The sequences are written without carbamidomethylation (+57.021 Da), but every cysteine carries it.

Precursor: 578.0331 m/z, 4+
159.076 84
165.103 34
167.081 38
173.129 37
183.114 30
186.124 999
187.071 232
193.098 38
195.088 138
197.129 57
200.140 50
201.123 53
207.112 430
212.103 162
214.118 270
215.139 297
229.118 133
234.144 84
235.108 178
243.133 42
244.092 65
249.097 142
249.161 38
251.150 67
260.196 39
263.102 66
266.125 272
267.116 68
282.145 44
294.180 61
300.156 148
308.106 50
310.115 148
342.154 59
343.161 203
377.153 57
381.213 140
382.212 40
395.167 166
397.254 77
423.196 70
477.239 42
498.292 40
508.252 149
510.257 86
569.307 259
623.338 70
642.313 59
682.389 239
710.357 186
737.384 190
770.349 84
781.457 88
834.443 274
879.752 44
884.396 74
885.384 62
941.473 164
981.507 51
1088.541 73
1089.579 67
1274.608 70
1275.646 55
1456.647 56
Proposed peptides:
1. HQEIFDNLHGHFPNIESFK: 0.99
Formula: C106H149N29O30
Monoisotopic mass: 2308.1025 Da
Precursor error: +0.3 ppm
Bond coverage: 12 of 18
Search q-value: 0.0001
Precursor neutral mass: 2308.103 Da
Residues the ladder does not order: H1-Q2, F5-D6, L8-H11, F18-K19
Ion assignments: [(249.097, "b2-NH3"), (266.125, "b2"), (294.180, "y2"), (342.154, "int(GHF)"), (343.161, "int(DNL)"), (377.153, "b3-H2O"), (381.213, "y3"), (395.167, "b3"), (508.252, "b4"), (510.257, "y4"), (623.338, "y5"), (737.384, "y6"), (770.349, "b6"), (834.443, "y7"), (884.396, "b7"), (981.507, "y8")]

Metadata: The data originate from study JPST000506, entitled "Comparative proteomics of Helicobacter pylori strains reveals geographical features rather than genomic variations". Sample conditions: organism: Helicobacter pylori. The peptides result from digestion with trypsin.